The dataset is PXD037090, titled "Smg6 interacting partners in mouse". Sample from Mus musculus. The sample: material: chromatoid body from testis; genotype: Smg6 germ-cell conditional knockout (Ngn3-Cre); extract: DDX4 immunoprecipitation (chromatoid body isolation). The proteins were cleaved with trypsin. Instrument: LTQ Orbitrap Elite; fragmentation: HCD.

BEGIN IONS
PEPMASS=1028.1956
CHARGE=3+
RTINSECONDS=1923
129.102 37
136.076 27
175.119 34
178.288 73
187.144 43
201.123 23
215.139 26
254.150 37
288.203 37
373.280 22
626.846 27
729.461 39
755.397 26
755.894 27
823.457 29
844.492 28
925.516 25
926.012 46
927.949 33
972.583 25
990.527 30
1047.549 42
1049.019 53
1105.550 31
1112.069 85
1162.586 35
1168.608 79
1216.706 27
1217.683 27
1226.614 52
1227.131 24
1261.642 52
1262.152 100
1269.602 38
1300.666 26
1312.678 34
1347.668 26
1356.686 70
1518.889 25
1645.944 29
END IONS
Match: LSATSTWLEDEGFGATTVMLKDKLAELR
Reliability: very likely
Chemical formula: C136H220N34O45S
Monoisotopic mass: 3081.5693 Da
Mass error: -1.4 ppm
Explained intensity: 46%
Backbone bonds with an ion: 13 of 27
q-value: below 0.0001
Protein's organism: Mus musculus
Precursor neutral mass: 3081.565 Da
Marked peaks:
175.119: y1
201.123: b2
254.150: b3-H2O
288.203: y2
729.461: y6
844.492: y7
925.516: y17^2
926.012: y17^2 13C
972.583: y8
1047.549: y19^2
1112.069: y20^2
1168.608: y21^2
1216.706: y10
1261.642: y22^2
1262.152: y22^2 13C
1645.944: y15